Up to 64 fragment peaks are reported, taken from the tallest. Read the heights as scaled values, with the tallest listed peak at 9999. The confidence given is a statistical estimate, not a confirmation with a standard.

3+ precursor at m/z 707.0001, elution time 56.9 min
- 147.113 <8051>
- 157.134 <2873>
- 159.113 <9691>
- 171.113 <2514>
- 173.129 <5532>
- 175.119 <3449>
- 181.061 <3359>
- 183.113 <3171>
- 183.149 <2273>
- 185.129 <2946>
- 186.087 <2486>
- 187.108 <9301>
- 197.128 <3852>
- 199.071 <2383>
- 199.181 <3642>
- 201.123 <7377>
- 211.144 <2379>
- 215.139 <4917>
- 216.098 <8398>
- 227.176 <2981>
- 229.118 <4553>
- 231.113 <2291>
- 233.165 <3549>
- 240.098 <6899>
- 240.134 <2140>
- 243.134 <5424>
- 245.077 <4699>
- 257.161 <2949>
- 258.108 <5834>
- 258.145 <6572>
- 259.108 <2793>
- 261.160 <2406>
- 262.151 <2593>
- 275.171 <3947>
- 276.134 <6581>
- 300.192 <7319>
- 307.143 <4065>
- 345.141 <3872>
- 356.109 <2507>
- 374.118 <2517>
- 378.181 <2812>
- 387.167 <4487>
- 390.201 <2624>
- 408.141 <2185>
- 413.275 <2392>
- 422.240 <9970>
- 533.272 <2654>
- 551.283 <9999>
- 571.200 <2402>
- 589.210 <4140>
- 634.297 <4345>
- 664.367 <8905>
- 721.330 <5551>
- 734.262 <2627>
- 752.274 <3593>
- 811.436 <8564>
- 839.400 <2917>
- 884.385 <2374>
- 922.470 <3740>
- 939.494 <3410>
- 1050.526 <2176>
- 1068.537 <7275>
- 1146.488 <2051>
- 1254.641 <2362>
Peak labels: 147.113 [y1], 275.171 [y2], 422.240 [y3], 551.283 [y4], 664.367 [y5], 811.436 [y6], 939.494 [y7], 1068.537 [y8], 1254.641 [y10], 216.098 [b2], 345.141 [b3], 589.210 [b5], 752.274 [b6], 257.161 [y2-H2O], 258.145 [y2-NH3], 533.272 [y4-H2O], 922.470 [y7-NH3], 1050.526 [y8-H2O], 199.071 [b2-NH3], 571.200 [b5-H2O], 734.262 [b6-H2O], 300.192 [internal LSV], 356.109 [internal EDE-H2O], 374.118 [internal EDE], 390.201 [internal FLE], 408.141 [internal DEY]
Possible sequences:
  SQEDEYLSVEQFLEFQK [99%]
Monoisotopic mass: 2117.9793 Da | Intensity explained: 45% | Backbone bonds with an ion: 13 of 16 | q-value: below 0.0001 | Protein: Regulator of ribonuclease activity B (rraB, B6EMS8) | Position in protein: 2-18 | Neutral mass: 2117.978 Da

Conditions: This one is from Aliivibrio salmonicida LFI1238. Sample conditions: strain: LFI1238; medium: minimal medium with 1% beta-chitin as sole carbon source; time: mid-exponential phase. For digestion, trypsin was used. For these measurements the instrument was Q Exactive and fragmentation was done by HCD.